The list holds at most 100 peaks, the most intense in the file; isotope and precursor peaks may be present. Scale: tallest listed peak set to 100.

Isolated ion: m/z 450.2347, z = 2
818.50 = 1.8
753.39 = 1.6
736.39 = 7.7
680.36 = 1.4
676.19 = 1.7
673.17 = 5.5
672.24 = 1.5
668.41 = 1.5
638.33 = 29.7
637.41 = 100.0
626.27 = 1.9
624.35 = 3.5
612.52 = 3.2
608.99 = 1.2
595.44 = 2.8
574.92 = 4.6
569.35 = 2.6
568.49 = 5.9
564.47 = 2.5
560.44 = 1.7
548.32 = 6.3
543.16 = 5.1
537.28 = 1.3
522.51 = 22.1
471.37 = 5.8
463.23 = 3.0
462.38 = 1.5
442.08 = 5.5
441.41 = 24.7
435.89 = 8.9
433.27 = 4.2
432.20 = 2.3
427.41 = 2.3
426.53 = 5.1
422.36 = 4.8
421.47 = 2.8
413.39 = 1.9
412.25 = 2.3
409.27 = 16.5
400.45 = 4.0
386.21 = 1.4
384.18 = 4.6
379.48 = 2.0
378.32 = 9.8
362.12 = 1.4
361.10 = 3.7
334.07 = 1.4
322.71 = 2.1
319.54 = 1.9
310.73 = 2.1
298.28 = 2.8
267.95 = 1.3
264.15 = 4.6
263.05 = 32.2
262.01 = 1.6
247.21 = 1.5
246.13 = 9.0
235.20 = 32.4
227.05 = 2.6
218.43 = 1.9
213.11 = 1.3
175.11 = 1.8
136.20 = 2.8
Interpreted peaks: 246.13: y2 +AR | 409.27: y3 +Y | 522.51: y4 +L | 637.41: y5 +D | 736.39: y6 +V | 263.05: b2 +YV | 378.32: b3 +D | 235.20: a2 | 441.41: parent-H2O(2+) | 379.48: b3 M+1 | 638.33: y5 M+1
Assignment: YVDLYAR, near certain, 99%
Theoretical neutral mass: 898.4549 Da
Share of listed intensity explained: 65%
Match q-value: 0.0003
Residues whose order the peaks leave open: A6-R7

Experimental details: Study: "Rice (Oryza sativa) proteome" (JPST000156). Organism: Oryza sativa. Sample details: material: undifferentiated cultured cells; extract: tryptic digest. Enzyme: trypsin. These spectra were measured on LTQ Orbitrap. Fragment m/z values are accurate only to about 0.5.